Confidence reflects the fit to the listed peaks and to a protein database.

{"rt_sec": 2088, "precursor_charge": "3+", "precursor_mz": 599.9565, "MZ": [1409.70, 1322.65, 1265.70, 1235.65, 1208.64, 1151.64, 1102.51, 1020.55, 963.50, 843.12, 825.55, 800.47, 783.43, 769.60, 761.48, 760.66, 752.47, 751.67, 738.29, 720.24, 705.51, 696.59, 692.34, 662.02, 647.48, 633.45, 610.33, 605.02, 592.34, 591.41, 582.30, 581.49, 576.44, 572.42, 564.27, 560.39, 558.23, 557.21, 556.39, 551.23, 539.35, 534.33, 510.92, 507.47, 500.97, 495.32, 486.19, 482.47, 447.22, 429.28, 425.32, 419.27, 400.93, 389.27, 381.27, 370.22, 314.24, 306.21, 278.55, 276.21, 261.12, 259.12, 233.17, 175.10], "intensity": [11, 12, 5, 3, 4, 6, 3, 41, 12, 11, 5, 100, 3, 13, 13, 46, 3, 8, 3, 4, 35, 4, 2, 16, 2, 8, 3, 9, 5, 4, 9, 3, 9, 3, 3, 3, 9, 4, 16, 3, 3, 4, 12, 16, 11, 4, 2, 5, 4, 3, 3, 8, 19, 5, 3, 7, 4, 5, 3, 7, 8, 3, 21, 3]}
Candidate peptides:
- IFQSGGGMGYPFHLMR, 99%
Modifications: none
Formula: C82H120N22O20S2
Calculated monoisotopic mass: 1796.8491 Da
Backbone bonds with an ion: 14 of 15
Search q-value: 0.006
Precursor neutral mass: 1796.848 Da
Order taken from the database: P11-F12
Assigned peaks: y1 (175.10), y2 (306.21), y3 (419.27), y4 (556.39), y6 (800.47), y6++ (400.93), y7 (963.50), y7++ (482.47), y8 (1020.55), y8++ (510.92), y9 (1151.64), y9++ (576.44), y10 (1208.64), y10++ (605.02), y11 (1265.70), y11++ (633.45), y12 (1322.65), y12++ (662.02), y13 (1409.70), y13++ (705.51), y14++ (769.60), y15++ (843.12), b2 (261.12), b3 (389.27), b7 (647.48), y6-NH3 (783.43), y14-H2O++ (760.66), a2 (233.17), y4 iso1 (557.21)

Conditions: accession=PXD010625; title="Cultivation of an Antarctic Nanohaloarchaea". Sample details: run type: fraction series; organism: Candidatus Nanohaloarchaeum antarcticus with Halorubrum lacusprofundi (enrichment co-culture); material: cells (whole cell protein extract); extract: SDS-PAGE gel slice, in-gel trypsin digest; fraction: gel slice 95-175 kDa. The protease used was trypsin. Instrument for these spectra: Orbitrap Fusion Lumos. Expect fragment mass errors of up to 0.5 m/z.